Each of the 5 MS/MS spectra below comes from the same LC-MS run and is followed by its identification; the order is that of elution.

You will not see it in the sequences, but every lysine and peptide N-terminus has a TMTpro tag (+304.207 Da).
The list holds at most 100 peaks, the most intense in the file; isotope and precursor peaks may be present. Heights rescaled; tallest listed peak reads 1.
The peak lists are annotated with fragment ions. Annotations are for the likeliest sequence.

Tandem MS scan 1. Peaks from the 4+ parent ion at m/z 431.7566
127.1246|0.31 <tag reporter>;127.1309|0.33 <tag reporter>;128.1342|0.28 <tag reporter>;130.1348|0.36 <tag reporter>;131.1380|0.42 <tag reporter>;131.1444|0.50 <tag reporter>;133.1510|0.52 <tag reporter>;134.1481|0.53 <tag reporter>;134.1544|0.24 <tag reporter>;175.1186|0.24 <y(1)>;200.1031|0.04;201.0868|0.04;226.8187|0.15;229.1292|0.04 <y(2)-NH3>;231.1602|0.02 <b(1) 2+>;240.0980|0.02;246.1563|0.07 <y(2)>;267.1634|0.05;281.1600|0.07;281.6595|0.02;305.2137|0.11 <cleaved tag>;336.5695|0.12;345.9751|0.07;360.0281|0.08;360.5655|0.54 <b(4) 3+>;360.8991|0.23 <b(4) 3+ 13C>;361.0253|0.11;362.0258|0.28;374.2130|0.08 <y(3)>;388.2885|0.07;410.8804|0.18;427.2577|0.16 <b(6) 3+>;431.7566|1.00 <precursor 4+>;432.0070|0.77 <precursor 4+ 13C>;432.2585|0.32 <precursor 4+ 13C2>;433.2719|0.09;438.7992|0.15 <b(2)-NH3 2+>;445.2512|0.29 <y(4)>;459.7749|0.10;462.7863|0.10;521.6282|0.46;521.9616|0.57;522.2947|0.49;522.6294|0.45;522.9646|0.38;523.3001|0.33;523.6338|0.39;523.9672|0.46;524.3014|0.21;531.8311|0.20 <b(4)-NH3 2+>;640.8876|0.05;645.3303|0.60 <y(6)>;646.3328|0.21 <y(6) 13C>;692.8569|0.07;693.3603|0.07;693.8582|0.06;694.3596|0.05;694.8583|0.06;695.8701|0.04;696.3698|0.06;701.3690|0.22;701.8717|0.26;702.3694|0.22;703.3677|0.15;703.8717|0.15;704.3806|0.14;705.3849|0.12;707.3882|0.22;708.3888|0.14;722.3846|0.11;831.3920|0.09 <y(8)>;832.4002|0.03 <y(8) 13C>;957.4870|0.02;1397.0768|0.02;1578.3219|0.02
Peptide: RKADAEAQAR (99%)
From protein: Putative sporulation protein R (Bd0231, Q6MR68); Order taken from the database: A3-D4, A5-E6

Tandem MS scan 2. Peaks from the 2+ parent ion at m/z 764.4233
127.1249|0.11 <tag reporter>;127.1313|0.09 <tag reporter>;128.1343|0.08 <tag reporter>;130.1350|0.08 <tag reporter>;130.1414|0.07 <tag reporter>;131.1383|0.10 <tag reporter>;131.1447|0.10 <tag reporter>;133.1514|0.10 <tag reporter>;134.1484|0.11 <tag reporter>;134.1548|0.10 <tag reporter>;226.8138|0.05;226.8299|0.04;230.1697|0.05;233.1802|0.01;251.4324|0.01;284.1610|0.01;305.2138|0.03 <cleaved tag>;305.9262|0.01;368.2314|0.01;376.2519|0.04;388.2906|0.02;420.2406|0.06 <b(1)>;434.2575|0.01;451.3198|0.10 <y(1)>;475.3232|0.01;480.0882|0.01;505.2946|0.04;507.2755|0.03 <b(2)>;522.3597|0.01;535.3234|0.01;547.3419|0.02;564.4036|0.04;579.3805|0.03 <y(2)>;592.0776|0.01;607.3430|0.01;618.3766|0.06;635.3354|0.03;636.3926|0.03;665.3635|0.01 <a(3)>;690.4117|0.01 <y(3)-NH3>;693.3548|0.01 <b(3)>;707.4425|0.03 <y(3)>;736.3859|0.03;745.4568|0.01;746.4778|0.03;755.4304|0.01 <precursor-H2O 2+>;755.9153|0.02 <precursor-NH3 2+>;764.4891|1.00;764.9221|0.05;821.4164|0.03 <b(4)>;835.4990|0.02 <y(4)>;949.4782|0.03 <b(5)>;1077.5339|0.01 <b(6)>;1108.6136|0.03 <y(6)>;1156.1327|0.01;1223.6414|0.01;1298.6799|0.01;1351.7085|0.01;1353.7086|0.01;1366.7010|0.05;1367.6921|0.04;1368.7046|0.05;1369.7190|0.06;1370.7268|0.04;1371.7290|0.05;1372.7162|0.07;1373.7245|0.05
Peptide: DSWQQQK (99%)
From protein: ADP-dependent (S)-NAD(P)H-hydrate dehydratase (nnrD, Q6MQ35); Order taken from the database: none

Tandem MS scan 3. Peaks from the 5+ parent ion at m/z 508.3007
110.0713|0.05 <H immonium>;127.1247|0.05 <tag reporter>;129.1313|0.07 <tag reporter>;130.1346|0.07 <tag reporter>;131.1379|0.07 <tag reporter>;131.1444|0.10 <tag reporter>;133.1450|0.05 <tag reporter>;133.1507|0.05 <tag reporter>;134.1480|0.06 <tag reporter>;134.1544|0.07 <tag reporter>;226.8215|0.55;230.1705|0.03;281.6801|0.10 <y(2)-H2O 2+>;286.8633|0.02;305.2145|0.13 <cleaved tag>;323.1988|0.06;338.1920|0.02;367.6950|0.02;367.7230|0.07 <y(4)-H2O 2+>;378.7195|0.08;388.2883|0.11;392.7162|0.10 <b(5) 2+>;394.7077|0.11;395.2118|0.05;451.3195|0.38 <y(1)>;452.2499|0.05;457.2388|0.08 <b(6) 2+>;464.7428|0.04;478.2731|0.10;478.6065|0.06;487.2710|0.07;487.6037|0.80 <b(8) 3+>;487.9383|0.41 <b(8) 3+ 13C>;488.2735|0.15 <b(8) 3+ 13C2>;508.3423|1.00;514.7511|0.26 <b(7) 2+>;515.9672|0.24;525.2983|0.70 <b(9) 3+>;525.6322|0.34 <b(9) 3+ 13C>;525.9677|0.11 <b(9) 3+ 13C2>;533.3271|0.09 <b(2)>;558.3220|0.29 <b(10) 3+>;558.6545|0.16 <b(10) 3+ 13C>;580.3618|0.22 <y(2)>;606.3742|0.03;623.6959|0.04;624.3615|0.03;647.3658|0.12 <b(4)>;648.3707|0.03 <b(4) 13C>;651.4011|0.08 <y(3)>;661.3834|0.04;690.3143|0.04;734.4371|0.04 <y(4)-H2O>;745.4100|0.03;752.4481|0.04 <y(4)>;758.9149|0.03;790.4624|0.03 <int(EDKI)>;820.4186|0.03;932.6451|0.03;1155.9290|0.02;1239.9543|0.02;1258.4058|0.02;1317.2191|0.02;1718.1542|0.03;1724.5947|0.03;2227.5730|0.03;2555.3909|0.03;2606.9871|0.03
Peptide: IDGGHEDKIVITAEK (99%)
From protein: Putative membrane protein (yvqG, Q6MHB4); Order taken from the database: I1-D2

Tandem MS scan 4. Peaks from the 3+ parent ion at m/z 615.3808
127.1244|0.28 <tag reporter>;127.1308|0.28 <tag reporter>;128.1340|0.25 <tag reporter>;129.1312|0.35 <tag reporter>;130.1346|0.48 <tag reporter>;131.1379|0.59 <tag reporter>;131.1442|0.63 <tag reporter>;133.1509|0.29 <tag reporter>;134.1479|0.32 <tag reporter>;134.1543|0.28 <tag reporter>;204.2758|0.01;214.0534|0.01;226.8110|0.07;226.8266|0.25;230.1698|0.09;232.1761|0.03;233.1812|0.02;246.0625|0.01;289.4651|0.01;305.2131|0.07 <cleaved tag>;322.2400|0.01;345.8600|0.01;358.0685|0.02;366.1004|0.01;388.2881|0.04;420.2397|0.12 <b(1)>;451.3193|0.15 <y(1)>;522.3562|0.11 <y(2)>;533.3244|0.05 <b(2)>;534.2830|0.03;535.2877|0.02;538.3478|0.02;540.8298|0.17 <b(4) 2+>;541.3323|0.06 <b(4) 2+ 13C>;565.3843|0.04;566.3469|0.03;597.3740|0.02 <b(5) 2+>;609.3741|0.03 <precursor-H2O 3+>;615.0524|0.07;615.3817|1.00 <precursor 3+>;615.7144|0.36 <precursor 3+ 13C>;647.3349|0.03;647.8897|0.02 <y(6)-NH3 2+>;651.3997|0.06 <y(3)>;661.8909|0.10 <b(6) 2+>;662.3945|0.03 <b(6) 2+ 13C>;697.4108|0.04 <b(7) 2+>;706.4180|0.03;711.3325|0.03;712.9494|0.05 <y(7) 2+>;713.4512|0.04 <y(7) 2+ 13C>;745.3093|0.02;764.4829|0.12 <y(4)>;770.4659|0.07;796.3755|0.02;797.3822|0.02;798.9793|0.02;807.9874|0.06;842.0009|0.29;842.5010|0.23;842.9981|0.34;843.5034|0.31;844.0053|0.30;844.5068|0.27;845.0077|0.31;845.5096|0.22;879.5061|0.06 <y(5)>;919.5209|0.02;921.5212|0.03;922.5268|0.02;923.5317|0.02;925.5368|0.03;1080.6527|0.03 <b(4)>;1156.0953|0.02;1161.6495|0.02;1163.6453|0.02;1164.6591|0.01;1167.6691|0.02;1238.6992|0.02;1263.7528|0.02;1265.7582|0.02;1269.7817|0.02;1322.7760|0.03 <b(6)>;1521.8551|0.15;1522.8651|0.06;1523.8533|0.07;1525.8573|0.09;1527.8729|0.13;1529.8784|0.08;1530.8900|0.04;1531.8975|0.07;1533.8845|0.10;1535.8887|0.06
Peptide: DLKDLEAK (99%)
From protein: Peptidase, M23/M37 family (nlpD, Q6MRC1); Order taken from the database: none

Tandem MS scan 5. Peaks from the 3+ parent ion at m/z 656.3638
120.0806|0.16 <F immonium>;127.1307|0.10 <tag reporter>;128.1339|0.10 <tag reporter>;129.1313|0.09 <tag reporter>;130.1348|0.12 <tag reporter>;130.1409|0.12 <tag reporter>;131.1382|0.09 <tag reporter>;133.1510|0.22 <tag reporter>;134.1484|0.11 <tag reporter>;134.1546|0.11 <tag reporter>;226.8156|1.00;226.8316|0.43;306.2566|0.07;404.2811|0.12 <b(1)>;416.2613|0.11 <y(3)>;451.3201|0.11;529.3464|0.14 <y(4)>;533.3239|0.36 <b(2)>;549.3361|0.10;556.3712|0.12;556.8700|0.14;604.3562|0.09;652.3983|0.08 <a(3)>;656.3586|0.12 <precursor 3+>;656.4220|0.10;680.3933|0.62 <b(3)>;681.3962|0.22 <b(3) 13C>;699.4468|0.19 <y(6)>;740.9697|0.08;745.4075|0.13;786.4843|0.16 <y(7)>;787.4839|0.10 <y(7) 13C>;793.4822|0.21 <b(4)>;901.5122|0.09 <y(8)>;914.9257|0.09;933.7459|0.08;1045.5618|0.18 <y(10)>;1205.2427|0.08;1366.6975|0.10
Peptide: VEFIEGSDSGILLQR (99%)
From protein: Thiamine ABC transporter (thiB, Q6MQ87); Order taken from the database: G6-S7, G10-I11, L13-R15

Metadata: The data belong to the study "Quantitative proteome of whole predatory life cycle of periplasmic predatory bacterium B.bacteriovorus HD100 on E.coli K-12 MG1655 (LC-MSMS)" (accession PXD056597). Sample origin: Bdellovibrio bacteriovorus HD100. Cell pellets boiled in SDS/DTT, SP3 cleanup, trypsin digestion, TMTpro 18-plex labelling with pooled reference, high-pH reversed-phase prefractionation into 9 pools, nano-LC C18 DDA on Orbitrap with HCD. The sample: strain: HD100 and K-12 MG1655; material: cell pellet; genotype: wild type; medium: Ca/HEPES buffer. Proteolysis was carried out with trypsin. Instrument = Orbitrap Fusion Lumos.